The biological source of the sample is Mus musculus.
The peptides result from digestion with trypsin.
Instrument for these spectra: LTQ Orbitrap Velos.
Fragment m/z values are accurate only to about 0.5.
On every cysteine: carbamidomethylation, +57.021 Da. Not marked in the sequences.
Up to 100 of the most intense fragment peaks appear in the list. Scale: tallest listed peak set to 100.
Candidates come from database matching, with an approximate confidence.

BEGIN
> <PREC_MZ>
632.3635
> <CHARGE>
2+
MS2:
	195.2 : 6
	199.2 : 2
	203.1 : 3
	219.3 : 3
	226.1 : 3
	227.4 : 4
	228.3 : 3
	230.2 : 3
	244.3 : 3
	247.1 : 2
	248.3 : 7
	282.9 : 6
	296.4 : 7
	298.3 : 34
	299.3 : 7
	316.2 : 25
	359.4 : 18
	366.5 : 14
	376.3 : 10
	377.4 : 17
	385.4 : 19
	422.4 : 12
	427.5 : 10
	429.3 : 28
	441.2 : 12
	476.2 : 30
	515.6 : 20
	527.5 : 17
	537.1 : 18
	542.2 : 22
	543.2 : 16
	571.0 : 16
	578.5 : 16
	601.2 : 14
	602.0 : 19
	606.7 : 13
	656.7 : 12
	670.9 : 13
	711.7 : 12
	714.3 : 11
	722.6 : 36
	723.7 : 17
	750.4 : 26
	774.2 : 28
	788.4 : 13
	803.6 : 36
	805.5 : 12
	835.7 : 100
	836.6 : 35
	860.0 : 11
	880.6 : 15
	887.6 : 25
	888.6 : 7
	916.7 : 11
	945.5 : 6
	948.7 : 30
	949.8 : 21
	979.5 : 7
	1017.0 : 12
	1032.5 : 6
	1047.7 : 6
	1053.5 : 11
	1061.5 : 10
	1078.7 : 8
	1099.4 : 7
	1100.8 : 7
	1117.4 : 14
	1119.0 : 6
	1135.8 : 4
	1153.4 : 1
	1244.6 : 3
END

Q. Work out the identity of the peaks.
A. 248.3 (y2) | 377.4 (y3) | 476.2 (y4) | 722.6 (y6) | 835.7 (y7) | 948.7 (y8) | 1061.5 (y9) | 203.1 (b2) | 316.2 (b3) | 429.3 (b4) | 542.2 (b5) | 788.4 (b7) | 887.6 (b8) | 230.2 (y2-18) | 298.3 (b3-18) | 723.7 (y6 isotope) | 836.6 (y7 isotope) | 888.6 (b8 isotope) | 949.8 (y8 isotope)

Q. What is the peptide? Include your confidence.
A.
1. DSLILVFVETK - 0.99

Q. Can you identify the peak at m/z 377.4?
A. The ion y3 accounts for m/z 377.4: the last 3 residues (ETK), charge 1+.